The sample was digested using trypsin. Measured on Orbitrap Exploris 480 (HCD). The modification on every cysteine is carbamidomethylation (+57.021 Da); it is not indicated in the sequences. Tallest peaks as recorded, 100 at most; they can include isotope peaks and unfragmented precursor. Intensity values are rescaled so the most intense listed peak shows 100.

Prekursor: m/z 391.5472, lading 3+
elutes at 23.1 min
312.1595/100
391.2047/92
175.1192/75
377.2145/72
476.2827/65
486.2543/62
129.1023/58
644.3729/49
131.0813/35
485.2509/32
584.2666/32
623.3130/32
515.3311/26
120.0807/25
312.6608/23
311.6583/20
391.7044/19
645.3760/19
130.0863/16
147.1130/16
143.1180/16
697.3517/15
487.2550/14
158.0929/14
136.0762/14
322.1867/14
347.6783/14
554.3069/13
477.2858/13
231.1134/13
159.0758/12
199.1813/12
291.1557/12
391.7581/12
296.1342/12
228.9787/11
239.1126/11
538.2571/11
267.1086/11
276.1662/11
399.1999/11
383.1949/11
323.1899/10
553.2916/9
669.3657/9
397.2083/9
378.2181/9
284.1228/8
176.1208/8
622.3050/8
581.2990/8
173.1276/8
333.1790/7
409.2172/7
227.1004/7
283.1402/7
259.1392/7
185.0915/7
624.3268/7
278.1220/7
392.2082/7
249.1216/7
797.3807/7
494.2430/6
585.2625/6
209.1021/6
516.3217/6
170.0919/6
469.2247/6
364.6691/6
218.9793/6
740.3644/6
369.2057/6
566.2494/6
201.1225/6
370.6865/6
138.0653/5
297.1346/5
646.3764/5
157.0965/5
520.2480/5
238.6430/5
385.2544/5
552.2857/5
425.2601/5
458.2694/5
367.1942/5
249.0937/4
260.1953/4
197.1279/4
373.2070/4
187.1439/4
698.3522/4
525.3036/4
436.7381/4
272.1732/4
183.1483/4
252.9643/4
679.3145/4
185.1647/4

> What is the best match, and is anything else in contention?
DGKPEGIVTTR
Est. probability: 0.99
Also possible: -

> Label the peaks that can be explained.
175.12 is y1; 276.17 is y2; 377.21 is y3; 476.28 is y4; 238.64 is y4++; 436.74 is y8++; 584.27 is b6; 697.35 is b7; 158.09 is y1-NH3; 259.14 is y2-NH3; 458.27 is y4-H2O; 283.14 is b3-H2O; 284.12 is b3-NH3; 566.25 is b6-H2O; 397.21 is PEGI internal; 176.12 is y1 13C; 378.22 is y3 13C; 477.29 is y4 13C; 698.35 is b7 13C

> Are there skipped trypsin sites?
Count: 0.

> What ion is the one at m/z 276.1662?
Peak at m/z 276.1662, assigned y2: the last 2 residues (TR), charge 1+.